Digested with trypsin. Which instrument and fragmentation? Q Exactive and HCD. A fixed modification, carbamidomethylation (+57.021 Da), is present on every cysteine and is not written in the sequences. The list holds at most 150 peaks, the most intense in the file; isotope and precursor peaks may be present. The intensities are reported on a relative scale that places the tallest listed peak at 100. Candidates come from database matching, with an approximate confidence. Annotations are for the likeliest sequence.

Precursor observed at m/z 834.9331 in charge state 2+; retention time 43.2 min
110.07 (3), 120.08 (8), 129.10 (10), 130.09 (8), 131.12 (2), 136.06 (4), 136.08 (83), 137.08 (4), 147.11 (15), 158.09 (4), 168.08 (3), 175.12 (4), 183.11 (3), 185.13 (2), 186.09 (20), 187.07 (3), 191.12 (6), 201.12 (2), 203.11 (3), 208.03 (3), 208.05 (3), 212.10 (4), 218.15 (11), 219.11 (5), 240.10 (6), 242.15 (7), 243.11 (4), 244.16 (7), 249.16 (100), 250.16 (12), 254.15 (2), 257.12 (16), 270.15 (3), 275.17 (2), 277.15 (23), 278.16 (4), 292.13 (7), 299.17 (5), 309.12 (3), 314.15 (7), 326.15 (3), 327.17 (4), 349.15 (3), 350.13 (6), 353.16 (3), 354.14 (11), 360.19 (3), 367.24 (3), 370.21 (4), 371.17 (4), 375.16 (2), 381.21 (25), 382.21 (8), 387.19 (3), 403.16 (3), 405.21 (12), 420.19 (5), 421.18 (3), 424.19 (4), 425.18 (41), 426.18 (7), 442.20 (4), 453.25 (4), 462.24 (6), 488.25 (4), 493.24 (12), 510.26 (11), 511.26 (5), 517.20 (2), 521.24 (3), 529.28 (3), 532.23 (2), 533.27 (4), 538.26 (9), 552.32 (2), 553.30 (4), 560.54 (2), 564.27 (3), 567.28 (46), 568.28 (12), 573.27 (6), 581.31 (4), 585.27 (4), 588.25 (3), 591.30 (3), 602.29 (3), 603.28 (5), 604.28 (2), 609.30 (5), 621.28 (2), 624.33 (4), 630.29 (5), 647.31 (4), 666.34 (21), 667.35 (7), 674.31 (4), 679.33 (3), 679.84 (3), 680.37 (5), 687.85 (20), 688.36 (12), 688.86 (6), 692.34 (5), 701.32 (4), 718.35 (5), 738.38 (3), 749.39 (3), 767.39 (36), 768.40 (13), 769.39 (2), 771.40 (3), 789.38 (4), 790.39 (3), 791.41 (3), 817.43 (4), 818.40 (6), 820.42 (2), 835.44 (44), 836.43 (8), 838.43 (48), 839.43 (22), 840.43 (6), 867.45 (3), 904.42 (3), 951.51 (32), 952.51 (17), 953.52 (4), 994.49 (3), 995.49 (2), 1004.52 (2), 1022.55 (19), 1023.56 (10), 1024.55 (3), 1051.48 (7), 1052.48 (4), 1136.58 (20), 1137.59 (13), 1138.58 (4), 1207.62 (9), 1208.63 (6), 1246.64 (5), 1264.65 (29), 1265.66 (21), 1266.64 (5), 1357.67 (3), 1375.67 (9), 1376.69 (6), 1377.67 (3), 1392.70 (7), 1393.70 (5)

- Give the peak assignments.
  147.11: y1+ +K, 218.15: y2+ +A, 381.21: y3+ +Y, 510.26: y4+ +E, 567.28: y5+ +G, 666.34: y6+ +V, 767.39: y7+ +T, 838.43: y8+ +A, 951.51: y9+ +L, 1022.55: y10+ +A, 1136.58: y11+ +N, 1207.62: y12+ +A, 1264.65: y13+ +G, 1392.70: y14+ +Q, 277.15: b2+ +YI, 405.21: b3+ +Q, 462.24: b4+ +G, 533.27: b5+ +A, 647.31: b6+ +N, 718.35: b7+ +A, 129.10: y1-H2O+, 130.09: y1-NH3+, 201.12: y2-NH3+, 749.39: y7-H2O+, 820.42: y8-H2O+, 1004.52: y10-H2O+, 1246.64: y13-H2O+, 1375.67: y14-NH3+, 687.85: y14-H2O++, 387.19: b3-H2O+, 630.29: b6-NH3+, 701.32: b7-NH3+, 249.16: a2+, 158.09: internal-QG-CO, 185.13: internal-AL, 186.09: internal-QG, 187.07: internal-GE, 242.15: internal-IQ, 243.11: internal-GAN, 257.12: internal-QGA, 299.17: internal-IQG, 314.15: internal-GANA, 350.13: internal-GEY, 371.17: internal-QGAN, 136.08: immonium Y, 137.08: immonium Y isotope, 250.16: a2+ isotope, 278.16: b2+ isotope, 511.26: y4+ isotope, 568.28: y5+ isotope, 667.35: y6+ isotope, 688.36: y14-H2O++ isotope, 688.86: y14-H2O++ 2nd isotope, 768.40: y7+ isotope, 839.43: y8+ isotope, 840.43: y8+ 2nd isotope, 952.51: y9+ isotope, 953.52: y9+ 2nd isotope, 1137.59: y11+ isotope, 1208.63: y12+ isotope, 1265.66: y13+ isotope, 1393.70: y14+ isotope

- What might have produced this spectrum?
  YIQGANALATVGEYAK
Probability correct: 0.99
Alternatives: none

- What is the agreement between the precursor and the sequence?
  Error in ppm: -0.1 (calculated m/z 834.9332).

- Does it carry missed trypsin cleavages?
  There are none.